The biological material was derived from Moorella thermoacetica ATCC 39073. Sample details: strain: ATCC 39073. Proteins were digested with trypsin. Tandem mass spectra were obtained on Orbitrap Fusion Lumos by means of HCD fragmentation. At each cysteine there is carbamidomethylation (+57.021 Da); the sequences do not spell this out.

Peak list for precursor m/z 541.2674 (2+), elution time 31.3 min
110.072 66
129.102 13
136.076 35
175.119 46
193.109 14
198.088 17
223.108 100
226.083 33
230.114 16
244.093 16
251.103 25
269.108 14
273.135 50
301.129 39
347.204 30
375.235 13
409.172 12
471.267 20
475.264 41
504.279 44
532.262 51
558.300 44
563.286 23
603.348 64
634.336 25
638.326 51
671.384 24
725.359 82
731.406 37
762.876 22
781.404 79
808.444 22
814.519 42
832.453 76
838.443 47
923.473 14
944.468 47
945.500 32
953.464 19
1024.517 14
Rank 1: QDLSYQATR (99%)
Mods: none | Elemental formula: C45H72N14O17 | Mass error: +0.2 ppm | Source protein: Xylose isomerase (Moth_2026, Q2RGW7) | Residues: 2-10 | Protein's organism: Moorella thermoacetica | Observed mass: 1080.520 Da | Stretches of unproven order: A7-T8
Peak identities: 136.076 imm(Y), 175.119 y1, 226.083 b2-H2O, 244.093 b2, 347.204 y3, 475.264 y4, 532.262 p-H2O(2+), 638.326 y5, 725.359 y6, 838.443 y7, 953.464 y8
Another precursor seems to contribute: SYTQVEISR (2+, m/z 541.78): 251.103 b2, 375.235 y3, 504.279 y4, 603.348 y5, 731.406 y6, 832.453 y7